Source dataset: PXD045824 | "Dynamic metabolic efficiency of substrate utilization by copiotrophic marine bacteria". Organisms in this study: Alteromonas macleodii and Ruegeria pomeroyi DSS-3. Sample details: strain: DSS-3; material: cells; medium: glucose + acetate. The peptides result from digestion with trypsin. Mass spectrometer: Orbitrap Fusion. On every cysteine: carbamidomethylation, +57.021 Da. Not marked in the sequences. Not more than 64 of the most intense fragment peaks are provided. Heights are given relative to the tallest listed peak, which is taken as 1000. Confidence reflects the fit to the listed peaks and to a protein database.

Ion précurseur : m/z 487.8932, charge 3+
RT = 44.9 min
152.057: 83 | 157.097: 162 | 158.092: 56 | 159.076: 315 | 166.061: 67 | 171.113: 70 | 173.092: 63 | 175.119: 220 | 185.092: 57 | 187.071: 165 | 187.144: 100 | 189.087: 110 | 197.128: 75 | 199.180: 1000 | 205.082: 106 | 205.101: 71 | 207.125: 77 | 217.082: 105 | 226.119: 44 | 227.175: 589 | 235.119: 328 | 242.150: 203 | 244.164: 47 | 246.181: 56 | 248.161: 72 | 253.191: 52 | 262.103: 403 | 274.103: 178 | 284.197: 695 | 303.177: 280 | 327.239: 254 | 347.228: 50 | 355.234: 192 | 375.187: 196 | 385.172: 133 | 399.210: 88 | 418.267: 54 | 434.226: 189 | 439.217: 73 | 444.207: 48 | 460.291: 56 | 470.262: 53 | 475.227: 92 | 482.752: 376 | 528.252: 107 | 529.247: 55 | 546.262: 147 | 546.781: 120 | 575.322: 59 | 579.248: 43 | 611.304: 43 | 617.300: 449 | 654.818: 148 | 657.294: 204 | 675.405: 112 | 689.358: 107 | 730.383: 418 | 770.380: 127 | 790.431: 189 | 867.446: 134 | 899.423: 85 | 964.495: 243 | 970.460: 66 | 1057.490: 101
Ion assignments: 175.12 y1, 399.21 y3, 528.25 y4, 657.29 y5, 770.38 y6, 899.42 y7, 970.46 y8, 1057.49 y9, 529.25 y9++, 158.09 y1-NH3, 205.10 a2
Top hit: MTTASAEIEESHR (prob. 0.90)
Calculated mass: 1460.6566 Da
Share of listed intensity explained: 11%
Cleavages seen: 8 of 12
Protein match: Alkylhydroperoxidase AhpD family core domain protein (SPO3757, Q5LM06)
Location: 132-144
Species: Ruegeria pomeroyi